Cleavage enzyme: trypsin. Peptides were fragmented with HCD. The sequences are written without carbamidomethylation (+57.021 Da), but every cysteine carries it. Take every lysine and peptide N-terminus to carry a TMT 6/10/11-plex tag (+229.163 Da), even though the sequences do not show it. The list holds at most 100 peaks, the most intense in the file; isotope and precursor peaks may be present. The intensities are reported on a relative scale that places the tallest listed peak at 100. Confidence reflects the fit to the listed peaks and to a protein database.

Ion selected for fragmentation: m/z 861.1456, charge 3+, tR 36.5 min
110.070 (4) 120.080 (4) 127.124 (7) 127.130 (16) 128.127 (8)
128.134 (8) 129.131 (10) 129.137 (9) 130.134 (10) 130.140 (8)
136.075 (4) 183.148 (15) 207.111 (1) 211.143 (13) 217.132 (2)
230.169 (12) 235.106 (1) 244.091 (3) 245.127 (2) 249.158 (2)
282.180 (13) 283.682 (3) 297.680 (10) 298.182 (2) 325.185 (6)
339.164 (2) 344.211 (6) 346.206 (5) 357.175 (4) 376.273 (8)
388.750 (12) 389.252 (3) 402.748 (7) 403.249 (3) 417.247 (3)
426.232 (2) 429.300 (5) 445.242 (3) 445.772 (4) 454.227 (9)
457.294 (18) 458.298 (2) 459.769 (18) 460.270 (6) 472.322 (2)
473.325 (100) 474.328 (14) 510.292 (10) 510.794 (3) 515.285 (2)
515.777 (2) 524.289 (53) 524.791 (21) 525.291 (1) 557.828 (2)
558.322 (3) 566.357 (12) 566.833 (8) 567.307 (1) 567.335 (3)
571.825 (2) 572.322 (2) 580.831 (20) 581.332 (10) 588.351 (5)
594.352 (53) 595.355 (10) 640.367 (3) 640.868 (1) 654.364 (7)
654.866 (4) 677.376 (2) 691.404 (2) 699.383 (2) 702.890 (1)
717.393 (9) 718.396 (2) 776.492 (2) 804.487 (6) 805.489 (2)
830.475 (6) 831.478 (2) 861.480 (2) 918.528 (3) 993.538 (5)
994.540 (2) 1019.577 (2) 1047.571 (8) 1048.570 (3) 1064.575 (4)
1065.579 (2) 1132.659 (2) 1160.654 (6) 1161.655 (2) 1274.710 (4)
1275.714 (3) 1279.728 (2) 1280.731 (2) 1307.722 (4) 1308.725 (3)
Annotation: 376.273: y1 +K, 473.325: y2 +P, 588.351: y3 +D, 717.393: y4 +E, 830.475: y5 +I, 993.538: y6 +Y, 1064.575: y7 +A, 1274.710: y9 +PL, 344.211: b1 +N, 457.294: b2 +L, 594.352: b3 +H, 297.680: b3^2+, 691.404: b4 +P, 346.206: b4^2+, 804.487: b5 +L, 402.748: b5^2+, 918.528: b6 +N, 459.769: b6^2+, 1047.571: b7 +E, 524.289: b7^2+, 1160.654: b8 +L, 580.831: b8^2+, 1307.722: b9 +F, 654.364: b9^2+, 702.890: b10^2+ +P, 699.383: y4-H2O, 515.285: b7-H2O^2+, 515.777: b7-NH3^2+, 571.825: b8-H2O^2+, 572.322: b8-NH3^2+, 429.300: a2, 566.357: a3, 776.492: a5, 1019.577: a7, 1132.659: a8, 1279.728: a9, 183.148: int(PL-CO), 207.111: int(AY-CO), 211.143: int(PL), 217.132: int(FP-CO), 235.106: int(AY), 244.091: int(NE), 245.127: int(FP), 282.180: int(PLA), 325.185: int(PLN), 339.164: int(LNE-H2O), 357.175: int(LNE), 445.242: int(PLAY), 454.227: int(PLNE), 558.322: int(PLAYI), 567.307: int(PLNEL), 110.070: imm(H), 120.080: imm(F), 136.075: imm(Y), 230.169: cleaved tag, 127.124: reporter ion, 127.130: reporter ion, 128.127: reporter ion, 128.134: reporter ion, 129.131: reporter ion, 129.137: reporter ion, 130.134: reporter ion, 130.140: reporter ion, 298.182: b3^2+ iso1, 403.249: b5^2+ iso1, 458.298: b2 iso1, 460.270: b6^2+ iso1, 474.328: y2 iso1, 524.791: b7^2+ iso1, 525.291: b7^2+ iso2, 581.332: b8^2+ iso1, 595.355: b3 iso1, 654.866: b9^2+ iso1, 718.396: y4 iso1, 805.489: b5 iso1, 831.478: y5 iso1, 994.540: y6 iso1, 1048.570: b7 iso1, 1065.579: y7 iso1, 1161.655: b8 iso1, 1275.714: y9 iso1, 1280.731: a9 iso1, 1308.725: b9 iso1
Proposed sequence: NLHPLNELFPLAYIEDPK
Assignment confidence: 99%
Other candidates: none found
PTMs: only the fixed ones
Formula: C116[13C]8H191N25[15N]2O32
Calculated mass: 2580.4358 Da
Bonds covered: 17 of 17
Measured neutral mass: 2580.415 Da
Residues the ladder does not order: none